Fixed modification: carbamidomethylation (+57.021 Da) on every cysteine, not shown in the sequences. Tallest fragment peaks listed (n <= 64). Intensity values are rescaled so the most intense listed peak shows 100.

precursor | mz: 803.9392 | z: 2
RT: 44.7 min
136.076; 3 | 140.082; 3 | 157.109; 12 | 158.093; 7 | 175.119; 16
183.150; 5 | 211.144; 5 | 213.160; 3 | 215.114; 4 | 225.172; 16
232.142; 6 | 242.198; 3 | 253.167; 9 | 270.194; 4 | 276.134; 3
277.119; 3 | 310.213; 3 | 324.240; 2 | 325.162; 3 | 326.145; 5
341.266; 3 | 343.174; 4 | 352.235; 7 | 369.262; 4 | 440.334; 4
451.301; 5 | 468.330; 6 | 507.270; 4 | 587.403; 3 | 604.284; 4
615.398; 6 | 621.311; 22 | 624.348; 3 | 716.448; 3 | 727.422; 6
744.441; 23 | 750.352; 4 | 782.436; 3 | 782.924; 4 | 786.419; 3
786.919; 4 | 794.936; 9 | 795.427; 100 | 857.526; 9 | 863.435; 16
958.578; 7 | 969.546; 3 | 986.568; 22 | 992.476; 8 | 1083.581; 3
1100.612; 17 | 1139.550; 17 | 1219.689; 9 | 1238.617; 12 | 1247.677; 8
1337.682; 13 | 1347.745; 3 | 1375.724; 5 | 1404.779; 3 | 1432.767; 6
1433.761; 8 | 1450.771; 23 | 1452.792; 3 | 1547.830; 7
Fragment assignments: 175.119 -> y1 +R, 232.142 -> y2 +G, 507.270 -> y4 +FQ, 621.311 -> y5 +N, 750.352 -> y6 +E, 863.435 -> y7 +L, 992.476 -> y8 +E, 1139.550 -> y9 +F, 1238.617 -> y10 +V, 1337.682 -> y11 +V, 1450.771 -> y12 +L, 270.194 -> b2 +RL, 369.262 -> b3 +V, 468.330 -> b4 +V, 615.398 -> b5 +F, 744.441 -> b6 +E, 857.526 -> b7 +L, 986.568 -> b8 +E, 1100.612 -> b9 +N, 1247.677 -> b10 +F, 624.348 -> b10^2, 1375.724 -> b11 +Q, 1432.767 -> b12 +G, 157.109 -> y1-18, 158.093 -> y1-17, 215.114 -> y2-17, 343.174 -> y3-17, 604.284 -> y5-17, 1433.761 -> y12-17, 253.167 -> b2-17, 352.235 -> b3-17, 451.301 -> b4-17, 727.422 -> b6-17, 969.546 -> b8-17, 1083.581 -> b9-17, 242.198 -> a2, 341.266 -> a3, 440.334 -> a4, 587.403 -> a5, 716.448 -> a6, 958.578 -> a8, 1219.689 -> a10, 1347.745 -> a11, 794.936 -> precursor-18^2, 795.427 -> precursor-17^2, 213.160 -> int. LV, 276.134 -> int. FQ, 277.119 -> int. FE
Peptide: RLVVFELENFQGR (confidence 99%)
Mods: none
Formula: C73H115N21O20
Error: +0.7 ppm
Matched intensity: 87%
Cleavages seen: 12 of 12
Neutral mass: 1605.864 Da

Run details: Organism(s): Homo sapiens. Experimental condition: material: lens fiber cells; extract: urea-insoluble fraction; lens region: outer nucleus. Proteins were cut into peptides with trypsin. The peptide ions were fragmented by HCD; the mass spectrometer was Q Exactive.